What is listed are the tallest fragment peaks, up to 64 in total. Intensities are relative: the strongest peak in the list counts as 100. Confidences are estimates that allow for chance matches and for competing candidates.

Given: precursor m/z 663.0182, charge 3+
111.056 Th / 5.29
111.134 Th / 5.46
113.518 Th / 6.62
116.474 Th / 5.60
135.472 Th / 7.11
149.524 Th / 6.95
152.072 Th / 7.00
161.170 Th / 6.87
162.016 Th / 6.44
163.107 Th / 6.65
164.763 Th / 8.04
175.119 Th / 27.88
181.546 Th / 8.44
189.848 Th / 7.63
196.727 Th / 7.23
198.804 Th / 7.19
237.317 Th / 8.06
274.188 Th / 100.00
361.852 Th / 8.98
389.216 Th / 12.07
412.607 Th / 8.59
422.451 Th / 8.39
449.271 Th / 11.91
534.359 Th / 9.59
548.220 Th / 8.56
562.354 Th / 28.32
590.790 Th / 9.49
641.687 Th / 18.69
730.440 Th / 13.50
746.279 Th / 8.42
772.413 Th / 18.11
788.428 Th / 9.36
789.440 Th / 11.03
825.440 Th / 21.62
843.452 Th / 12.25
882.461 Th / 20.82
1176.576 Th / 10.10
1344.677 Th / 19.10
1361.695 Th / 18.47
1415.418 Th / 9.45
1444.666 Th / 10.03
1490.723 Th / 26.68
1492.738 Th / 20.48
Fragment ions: y1 +R (175.12) | y2 +V (274.19) | y3 +D (389.22) | y6 +PFR (789.44) | b2 +(+304.21)-GS (449.27) | b3 +I (562.35) | b5 +PA (730.44) | y6-NH3 (772.41) | y7-NH3 (843.45) | y12-CH4SO (1361.70) | a3 (534.36) | p-CH4SO^3 (641.69)
Possible identities:
1. (+304.21)-GSIPAM(+15.99)SYAPFRDVR [high, 99%]
Modifications: a TMTpro tag on the N-terminus and oxidation on M6
Calculated mass: 1986.0318 Da
Matched intensity: 48%
Source protein: Ras/Rap GTPase-activating protein SynGAP (Syngap1, F6SEU4)
Residues: 11-25
Neutral mass: 1986.033 Da

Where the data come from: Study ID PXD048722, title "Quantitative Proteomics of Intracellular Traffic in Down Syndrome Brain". The origin of the sample is Mus musculus. Cortex synaptic (Triton-insoluble) fraction; urea/thiourea extraction, barocycler trypsin digestion, TMTpro 16plex labelling, high-pH reversed-phase fractionation with concatenation; nanoLC C18 on Orbitrap Eclipse with FAIMS (CV -45/-60/-75), HCD MS2. Sample details: strain: Ts65Dn x B6C3F1 offspring; material: cerebral cortex synaptic fraction; extract: Triton-insoluble synaptic fraction. Protein digestion was performed with trypsin.